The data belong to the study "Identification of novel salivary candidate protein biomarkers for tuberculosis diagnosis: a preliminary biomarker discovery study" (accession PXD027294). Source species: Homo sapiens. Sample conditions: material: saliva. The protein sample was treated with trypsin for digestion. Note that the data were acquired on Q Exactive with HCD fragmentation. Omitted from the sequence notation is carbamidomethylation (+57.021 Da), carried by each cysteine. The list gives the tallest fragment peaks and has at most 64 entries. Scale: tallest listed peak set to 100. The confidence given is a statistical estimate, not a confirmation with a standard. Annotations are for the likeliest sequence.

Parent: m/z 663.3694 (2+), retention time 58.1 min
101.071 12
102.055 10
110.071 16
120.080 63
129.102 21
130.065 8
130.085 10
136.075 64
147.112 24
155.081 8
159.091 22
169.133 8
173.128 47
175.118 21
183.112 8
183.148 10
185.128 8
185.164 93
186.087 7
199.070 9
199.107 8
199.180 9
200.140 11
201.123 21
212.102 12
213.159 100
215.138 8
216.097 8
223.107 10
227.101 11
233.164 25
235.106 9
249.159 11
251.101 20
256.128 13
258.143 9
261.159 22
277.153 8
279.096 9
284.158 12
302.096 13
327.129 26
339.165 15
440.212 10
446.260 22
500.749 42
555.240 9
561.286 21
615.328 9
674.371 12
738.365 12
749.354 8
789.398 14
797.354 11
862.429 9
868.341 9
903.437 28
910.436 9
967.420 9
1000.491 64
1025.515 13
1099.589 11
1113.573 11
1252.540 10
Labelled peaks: {"147.112": "y1", "446.260": "y4", "561.286": "y5", "674.371": "y6", "789.398": "y7", "903.437": "y8", "1000.491": "y9", "500.749": "y9++", "1113.573": "y10", "213.159": "b2", "129.102": "y1-H2O", "130.085": "y1-NH3", "258.143": "y2-H2O", "185.164": "a2", "327.129": "internal PND", "440.212": "internal LPND", "555.240": "internal PNDID", "102.055": "E immonium"}
Call: VLLPNDIDGLEK (99%)
Mods: none; Formula: C59H100N14O20; Calculated mass: 1324.7238 Da; Bonds covered: 8 of 11; Protein: Serpin B13 (SERPINB13, Q9UIV8); Stretches of unproven order: V1-L2, G9-E11